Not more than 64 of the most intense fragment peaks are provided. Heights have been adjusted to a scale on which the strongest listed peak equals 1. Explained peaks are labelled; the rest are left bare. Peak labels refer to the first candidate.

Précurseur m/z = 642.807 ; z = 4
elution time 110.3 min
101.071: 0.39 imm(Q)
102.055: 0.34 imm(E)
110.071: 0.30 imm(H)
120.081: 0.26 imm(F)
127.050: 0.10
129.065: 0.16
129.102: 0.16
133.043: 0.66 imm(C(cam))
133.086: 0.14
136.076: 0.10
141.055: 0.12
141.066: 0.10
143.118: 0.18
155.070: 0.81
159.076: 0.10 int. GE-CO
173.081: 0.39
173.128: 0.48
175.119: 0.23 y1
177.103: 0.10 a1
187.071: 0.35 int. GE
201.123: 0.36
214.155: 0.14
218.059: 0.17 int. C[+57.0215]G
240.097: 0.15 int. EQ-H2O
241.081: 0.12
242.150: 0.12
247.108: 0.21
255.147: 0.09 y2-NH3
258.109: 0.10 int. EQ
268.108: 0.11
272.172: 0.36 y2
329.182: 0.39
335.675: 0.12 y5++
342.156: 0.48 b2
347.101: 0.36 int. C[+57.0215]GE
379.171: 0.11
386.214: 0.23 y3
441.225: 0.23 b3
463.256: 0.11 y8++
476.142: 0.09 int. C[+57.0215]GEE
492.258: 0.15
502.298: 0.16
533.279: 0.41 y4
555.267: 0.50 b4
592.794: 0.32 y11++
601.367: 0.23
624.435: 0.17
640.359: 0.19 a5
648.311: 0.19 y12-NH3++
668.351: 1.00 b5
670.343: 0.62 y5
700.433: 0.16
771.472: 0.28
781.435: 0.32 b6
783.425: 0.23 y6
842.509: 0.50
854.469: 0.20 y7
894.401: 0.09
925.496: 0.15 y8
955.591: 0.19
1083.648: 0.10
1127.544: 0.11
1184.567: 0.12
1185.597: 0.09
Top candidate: [+57.0215]-FHVNLLC[+57.0215]GEEQGSDAALHFNPR
Est. probability: 70%
Also possible: FH[+57.0215]VNLLC[+57.0215]GEEQGSDAALHFNPR (5%)

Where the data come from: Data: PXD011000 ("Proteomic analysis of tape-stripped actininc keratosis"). This sample is of Homo sapiens origin. Sample conditions: material: skin stratum corneum (tape strip); clinical group: normal skin. The protein sample was treated with trypsin for digestion. Fragmentation by HCD; spectra measured on Q Exactive.